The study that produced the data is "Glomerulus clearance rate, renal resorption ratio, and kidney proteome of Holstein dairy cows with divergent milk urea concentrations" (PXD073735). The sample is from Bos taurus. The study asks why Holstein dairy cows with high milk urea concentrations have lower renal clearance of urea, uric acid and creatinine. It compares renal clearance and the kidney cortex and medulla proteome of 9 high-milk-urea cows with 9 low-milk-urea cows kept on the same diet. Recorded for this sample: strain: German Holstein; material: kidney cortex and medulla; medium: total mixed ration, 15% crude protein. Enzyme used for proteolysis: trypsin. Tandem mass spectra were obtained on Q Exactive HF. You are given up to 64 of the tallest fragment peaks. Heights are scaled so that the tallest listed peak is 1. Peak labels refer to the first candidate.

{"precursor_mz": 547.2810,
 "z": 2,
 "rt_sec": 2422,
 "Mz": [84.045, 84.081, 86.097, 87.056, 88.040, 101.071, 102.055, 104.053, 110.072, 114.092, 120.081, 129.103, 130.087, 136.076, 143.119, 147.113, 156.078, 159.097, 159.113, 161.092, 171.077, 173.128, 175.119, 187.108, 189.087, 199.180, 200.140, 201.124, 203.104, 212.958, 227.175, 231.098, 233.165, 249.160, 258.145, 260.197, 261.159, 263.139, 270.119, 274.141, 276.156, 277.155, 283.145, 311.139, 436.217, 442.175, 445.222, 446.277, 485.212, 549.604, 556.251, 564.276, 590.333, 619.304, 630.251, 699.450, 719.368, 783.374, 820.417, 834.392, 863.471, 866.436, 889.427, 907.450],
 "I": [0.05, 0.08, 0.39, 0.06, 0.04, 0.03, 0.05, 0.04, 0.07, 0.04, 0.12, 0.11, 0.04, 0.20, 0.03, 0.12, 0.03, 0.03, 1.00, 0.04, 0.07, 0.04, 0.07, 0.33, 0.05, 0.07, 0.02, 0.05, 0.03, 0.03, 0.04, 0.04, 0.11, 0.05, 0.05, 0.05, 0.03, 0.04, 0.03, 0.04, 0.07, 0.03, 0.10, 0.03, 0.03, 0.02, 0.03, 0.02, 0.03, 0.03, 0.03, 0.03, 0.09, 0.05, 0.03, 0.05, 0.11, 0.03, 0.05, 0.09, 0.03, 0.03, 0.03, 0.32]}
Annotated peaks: 147.113 = y1, 260.197 = y2, 446.277 = y3, 590.333 = y5, 719.368 = y6, 820.417 = y7, 907.450 = y8, 187.108 = b2, 274.141 = b3, 129.103 = y1-H2O, 130.087 = y1-NH3, 889.427 = y8-H2O, 445.222 = y8-H2O++, 159.113 = a2, 161.092 = internal-ST-CO, 171.077 = internal-ST-H2O, 189.087 = internal-ST, 203.104 = internal-TE-CO, 231.098 = internal-TE, 84.045 = imm. E-H2O, 84.081 = imm. K-NH3, 86.097 = imm. L/I, 102.055 = imm. E
Top hit: SVSTEGSWLK
Est. probability: 0.99
Could also be: none close
Elemental formula: C48H76N12O17
Precursor mass error: +2.1 ppm
Bond coverage: 7 of 9
Protein: IQ motif containing GTPase activating protein 2 (IQGAP2, A0AAA9TLU6)
Protein positions: 597-606
Order not fixed by the main ion series: S1-V2, G6-S7